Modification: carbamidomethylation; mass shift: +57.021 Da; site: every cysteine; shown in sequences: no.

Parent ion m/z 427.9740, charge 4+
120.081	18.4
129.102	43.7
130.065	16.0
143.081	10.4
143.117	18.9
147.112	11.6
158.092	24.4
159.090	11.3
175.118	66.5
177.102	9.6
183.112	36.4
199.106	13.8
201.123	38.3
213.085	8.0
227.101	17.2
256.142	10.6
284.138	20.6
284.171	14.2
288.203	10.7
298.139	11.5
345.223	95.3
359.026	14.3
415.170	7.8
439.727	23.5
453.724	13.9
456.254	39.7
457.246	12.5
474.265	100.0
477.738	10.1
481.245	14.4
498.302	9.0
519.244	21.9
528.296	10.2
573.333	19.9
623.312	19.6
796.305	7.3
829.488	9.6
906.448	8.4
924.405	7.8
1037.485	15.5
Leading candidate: LKEDHPWMVVEGIR (0.99)
Chemical formula: C77H121N21O21S
Calculated mass: 1707.8767 Da
Bond coverage: 8 of 13
Organism: Mus musculus
Fragment matches:
- 158.09: y1-17
- 159.09: imm(W)
- 175.12: y1
- 256.14: int. PW-28
- 284.14: int. PW
- 288.20: y2
- 345.22: y3
- 453.72: b7^2
- 456.25: y4-18
- 474.27: y4
- 519.24: b8^2
- 573.33: y5
- 623.31: b5
- 906.45: b7
- 1037.49: b8

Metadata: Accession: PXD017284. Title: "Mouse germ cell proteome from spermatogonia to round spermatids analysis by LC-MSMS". Sample from Mus musculus. Protease for the digest: trypsin. The fragmentation method was HCD, and the measurements were made on Q Exactive HF.